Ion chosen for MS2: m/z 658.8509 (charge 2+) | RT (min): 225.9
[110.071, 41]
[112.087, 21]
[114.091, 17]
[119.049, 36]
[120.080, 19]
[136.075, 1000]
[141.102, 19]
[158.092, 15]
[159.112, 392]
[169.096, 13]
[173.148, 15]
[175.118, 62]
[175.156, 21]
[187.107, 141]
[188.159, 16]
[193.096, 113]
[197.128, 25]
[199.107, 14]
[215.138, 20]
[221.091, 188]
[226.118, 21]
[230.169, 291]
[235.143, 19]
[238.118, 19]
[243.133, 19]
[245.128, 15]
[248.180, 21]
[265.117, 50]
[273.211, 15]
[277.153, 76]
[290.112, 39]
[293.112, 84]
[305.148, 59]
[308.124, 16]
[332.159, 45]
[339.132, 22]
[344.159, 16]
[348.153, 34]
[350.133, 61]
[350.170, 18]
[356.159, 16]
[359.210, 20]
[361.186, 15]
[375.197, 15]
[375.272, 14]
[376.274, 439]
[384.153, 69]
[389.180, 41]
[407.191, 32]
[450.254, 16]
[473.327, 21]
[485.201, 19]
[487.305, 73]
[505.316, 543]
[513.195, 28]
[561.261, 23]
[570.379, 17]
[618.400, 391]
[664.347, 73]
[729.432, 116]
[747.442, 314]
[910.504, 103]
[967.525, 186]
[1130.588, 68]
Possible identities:
1) SVYGYEIEK[+229.1629] [high]
Precursor mass error: +0.7 ppm
Share of listed intensity explained: 84%
Bond coverage: 7 of 8
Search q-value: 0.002
Protein's organism: Chlamydomonas reinhardtii
Neutral mass: 1315.687 Da
Peaks accounted for: 136.08 -> Imm-Y, 505.32 -> y2+, 376.27 -> y1+, 159.11 -> a2+, 618.40 -> y3+, 747.44 -> y4+, 230.17 -> tag ion, 221.09 -> int. YG, 967.53 -> y6+, 187.11 -> b2+, 729.43 -> y4-H2O+, 193.10 -> int. YG-CO, 910.50 -> y5+, 293.11 -> int. YE, 487.31 -> y2-H2O+, 384.15 -> int. YGY, 1130.59 -> y7+, 350.13 -> int. GYE, 265.12 -> int. YE-CO, 332.16 -> b3-H2O+, 389.18 -> b4-H2O+, 407.19 -> b4+, 513.20 -> int. YGYE, 215.14 -> int. EI-CO, 243.13 -> int. EI, 350.17 -> b3+, 169.10 -> b2-H2O+

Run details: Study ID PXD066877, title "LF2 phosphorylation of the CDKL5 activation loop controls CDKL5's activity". Organism(s): Chlamydomonas reinhardtii. Sample details: method: TMT 6-plex, Q Exactive Plus. Cleaved with trypsin. Peptide fragmentation: HCD.